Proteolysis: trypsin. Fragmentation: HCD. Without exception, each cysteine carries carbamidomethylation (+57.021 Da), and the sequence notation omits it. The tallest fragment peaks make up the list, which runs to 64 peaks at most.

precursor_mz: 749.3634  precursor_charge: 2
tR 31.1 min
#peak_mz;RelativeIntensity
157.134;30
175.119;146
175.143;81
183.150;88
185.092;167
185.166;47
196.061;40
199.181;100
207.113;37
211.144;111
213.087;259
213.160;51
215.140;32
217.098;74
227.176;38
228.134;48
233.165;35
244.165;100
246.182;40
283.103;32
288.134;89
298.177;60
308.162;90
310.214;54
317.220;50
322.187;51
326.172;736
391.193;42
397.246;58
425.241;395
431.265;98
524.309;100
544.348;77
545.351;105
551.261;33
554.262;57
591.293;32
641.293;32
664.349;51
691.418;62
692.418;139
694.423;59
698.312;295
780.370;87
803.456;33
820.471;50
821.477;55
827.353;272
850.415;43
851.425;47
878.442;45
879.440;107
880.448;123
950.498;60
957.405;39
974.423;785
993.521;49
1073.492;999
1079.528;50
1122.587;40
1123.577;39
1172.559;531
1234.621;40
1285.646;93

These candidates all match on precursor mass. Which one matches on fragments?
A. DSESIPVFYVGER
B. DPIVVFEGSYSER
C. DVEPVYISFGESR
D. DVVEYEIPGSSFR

Answer: B

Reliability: 90%
Explained peaks:
y9: 1073.492
y8: 974.423
b3: 326.172
y10: 1172.559
b4: 425.241
y6: 698.312
y7: 827.353
b2: 213.087
a2: 185.092
y1: 175.119
internal-PI: 211.144
b5: 524.309
y11: 1285.646
b3-H2O: 308.162
internal-PI-CO: 183.150
a3: 298.177
a4: 397.246
y4: 554.262
internal-PIV: 310.214
internal-IV: 213.160
internal-IV-CO: 185.166
y3: 391.193
y8-NH3: 957.405
y5: 641.293